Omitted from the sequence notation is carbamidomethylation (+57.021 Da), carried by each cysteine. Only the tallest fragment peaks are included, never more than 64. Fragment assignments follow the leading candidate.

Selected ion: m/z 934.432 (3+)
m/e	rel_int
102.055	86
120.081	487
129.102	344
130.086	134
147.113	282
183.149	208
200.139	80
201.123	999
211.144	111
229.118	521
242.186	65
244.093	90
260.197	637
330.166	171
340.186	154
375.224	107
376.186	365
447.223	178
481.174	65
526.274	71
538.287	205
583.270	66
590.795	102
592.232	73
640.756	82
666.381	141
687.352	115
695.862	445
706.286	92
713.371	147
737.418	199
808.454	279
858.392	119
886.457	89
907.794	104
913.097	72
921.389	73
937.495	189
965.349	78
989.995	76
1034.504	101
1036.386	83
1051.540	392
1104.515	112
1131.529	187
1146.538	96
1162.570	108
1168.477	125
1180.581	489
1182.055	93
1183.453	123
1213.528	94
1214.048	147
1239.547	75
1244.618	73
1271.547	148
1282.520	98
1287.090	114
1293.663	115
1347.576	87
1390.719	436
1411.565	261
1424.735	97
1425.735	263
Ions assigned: {"102.055": "imm(E)", "120.081": "imm(F)", "129.102": "y1-H2O+", "130.086": "y1-NH3+", "147.113": "y1+", "183.149": "internal PI-CO", "200.139": "internal AK", "201.123": "a2+", "211.144": "internal PI", "229.118": "b2+", "242.186": "y2-H2O+", "244.093": "internal EN", "260.197": "y2+", "340.186": "internal EPI", "375.224": "y3+", "376.186": "b3+", "447.223": "b4+", "481.174": "internal FAM[Oxidation]D", "526.274": "y9++", "538.287": "y4+", "583.270": "internal PIENE", "590.795": "y10++", "666.381": "y5+", "687.352": "y12-NH3++", "695.862": "y12++", "706.286": "b12++", "737.418": "y6+", "808.454": "y7+", "858.392": "y22+++", "913.097": "p-CH4SO+++", "937.495": "y8+", "1034.504": "y9-NH3+", "1051.540": "y9+", "1104.515": "y19++", "1162.570": "y10-H2O+", "1168.477": "b10+", "1180.581": "y10+", "1271.547": "b22++", "1282.520": "b11+", "1287.090": "y22++", "1293.663": "y11+", "1347.576": "b12-CH4SO+", "1390.719": "y12+", "1411.565": "b12+"}
Sequence: DIFAM[Oxidation]DDKSENEPIENEAAKYDLK - 0.99
Matched intensity: 81%; Precursor neutral mass: 2800.274 Da; Order not fixed by the main ion series: D1-I2, D6-E10

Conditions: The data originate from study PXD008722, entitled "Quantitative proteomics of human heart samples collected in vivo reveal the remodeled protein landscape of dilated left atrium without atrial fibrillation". The sample material stems from Homo sapiens. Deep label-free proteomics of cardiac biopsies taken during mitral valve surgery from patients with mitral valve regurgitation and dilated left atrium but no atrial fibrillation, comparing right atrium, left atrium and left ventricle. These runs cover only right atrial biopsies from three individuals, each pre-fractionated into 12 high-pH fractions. The enzyme used for digestion was trypsin. Which instrument and fragmentation? Q Exactive and HCD.